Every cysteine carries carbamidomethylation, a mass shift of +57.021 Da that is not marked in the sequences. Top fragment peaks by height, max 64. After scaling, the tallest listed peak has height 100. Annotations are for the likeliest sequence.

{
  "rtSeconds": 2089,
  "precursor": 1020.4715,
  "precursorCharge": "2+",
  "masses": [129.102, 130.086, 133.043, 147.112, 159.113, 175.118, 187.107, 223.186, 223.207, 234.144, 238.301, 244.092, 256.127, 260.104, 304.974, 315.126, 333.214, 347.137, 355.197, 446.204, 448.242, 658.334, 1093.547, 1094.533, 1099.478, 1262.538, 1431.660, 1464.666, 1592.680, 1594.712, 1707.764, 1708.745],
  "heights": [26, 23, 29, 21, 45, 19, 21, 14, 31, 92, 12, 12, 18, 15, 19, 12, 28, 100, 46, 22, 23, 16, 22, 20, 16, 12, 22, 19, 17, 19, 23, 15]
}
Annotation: {"y1 +K": 147.11, "y2 +S": 234.14, "y3 +V": 333.21, "y4 +D": 448.24, "y14": 1431.66, "b2 +SV": 187.11, "b3 +C": 347.14, "b4 +V": 446.20, "b14": 1464.67, "b16 +QD": 1707.76, "y1-H2O": 129.10, "y1-NH3": 130.09, "a2": 159.11, "internal QD": 244.09, "internal VC": 260.10, "Imm-C(cam)": 133.04}
First choice: SVCVYGGGDRDGQIQDVSK, 0.99
Modifications: only the fixed ones | Monoisotopic mass: 2038.9378 Da | Intensity explained: 63% | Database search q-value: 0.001 | Organism: Mus musculus | Residues whose order the peaks leave open: S1-V2, G6-I14

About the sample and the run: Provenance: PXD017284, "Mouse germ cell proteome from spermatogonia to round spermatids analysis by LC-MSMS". Origin (species): Mus musculus. Sample details: material: male germ cells; fraction: fraction 1. The proteins had been digested by trypsin. Spectra were recorded on Q Exactive HF using HCD fragmentation.